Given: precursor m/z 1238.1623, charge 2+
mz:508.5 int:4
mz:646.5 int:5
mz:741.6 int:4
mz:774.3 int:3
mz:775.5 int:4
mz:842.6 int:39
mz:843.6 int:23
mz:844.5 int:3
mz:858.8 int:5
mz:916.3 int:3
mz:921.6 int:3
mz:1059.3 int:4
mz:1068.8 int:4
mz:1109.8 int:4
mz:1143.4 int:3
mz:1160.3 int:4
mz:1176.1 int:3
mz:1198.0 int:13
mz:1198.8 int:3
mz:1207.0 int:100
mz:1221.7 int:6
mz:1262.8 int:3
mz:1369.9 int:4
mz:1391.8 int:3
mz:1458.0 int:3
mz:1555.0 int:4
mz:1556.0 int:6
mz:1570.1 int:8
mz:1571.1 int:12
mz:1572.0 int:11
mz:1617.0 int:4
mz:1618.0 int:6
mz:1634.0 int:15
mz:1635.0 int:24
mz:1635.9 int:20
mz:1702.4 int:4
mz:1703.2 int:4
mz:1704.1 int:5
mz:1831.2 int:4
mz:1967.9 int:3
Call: KIGM[Oxidation]TQVFGENGELIPVTVVEAK, good
Modified residues: oxidation on M4; Chemical formula: C110H183N27O35S; Calculated mass: 2474.3091 Da; Mass error: +0.4 ppm; Explained intensity: 30%; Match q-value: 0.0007; Residues whose order the peaks leave open: K1-F8, G9-N11, P16-V17, T18-K23
Ion assignments:
mz:508.5 int:4 [?]
mz:646.5 int:5 [y6+]
mz:741.6 int:4 [?]
mz:774.3 int:3 [?]
mz:775.5 int:4 [?]
mz:842.6 int:39 [y8+]
mz:843.6 int:23 [y8+ M+1]
mz:844.5 int:3 [?]
mz:858.8 int:5 [?]
mz:916.3 int:3 [?]
mz:921.6 int:3 [b8+]
mz:1059.3 int:4 [?]
mz:1068.8 int:4 [y10+]
mz:1109.8 int:4 [?]
mz:1143.4 int:3 [?]
mz:1160.3 int:4 [?]
mz:1176.1 int:3 [?]
mz:1198.0 int:13 [y11+]
mz:1198.8 int:3 [?]
mz:1207.0 int:100 [?]
mz:1221.7 int:6 [b11+]
mz:1262.8 int:3 [?]
mz:1369.9 int:4 [?]
mz:1391.8 int:3 [?]
mz:1458.0 int:3 [?]
mz:1555.0 int:4 [y15+]
mz:1556.0 int:6 [?]
mz:1570.1 int:8 [?]
mz:1571.1 int:12 [?]
mz:1572.0 int:11 [?]
mz:1617.0 int:4 [b15-NH3+]
mz:1618.0 int:6 [?]
mz:1634.0 int:15 [b15+]
mz:1635.0 int:24 [?]
mz:1635.9 int:20 [?]
mz:1702.4 int:4 [?]
mz:1703.2 int:4 [?]
mz:1704.1 int:5 [?]
mz:1831.2 int:4 [?]
mz:1967.9 int:3 [?]

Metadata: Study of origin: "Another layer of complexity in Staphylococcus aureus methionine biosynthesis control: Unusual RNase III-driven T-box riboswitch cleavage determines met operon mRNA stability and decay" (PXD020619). Sample origin: Staphylococcus aureus subsp. aureus str. Newman. Recorded for this sample: strain: Newman; material: cells; medium: chemically defined medium without methionine; treatment: methionine addition after methionine deprivation; dose: 10 mM methionine. For digestion, trypsin was used. Fragments were measured at unit resolution, so match them within 0.5 m/z.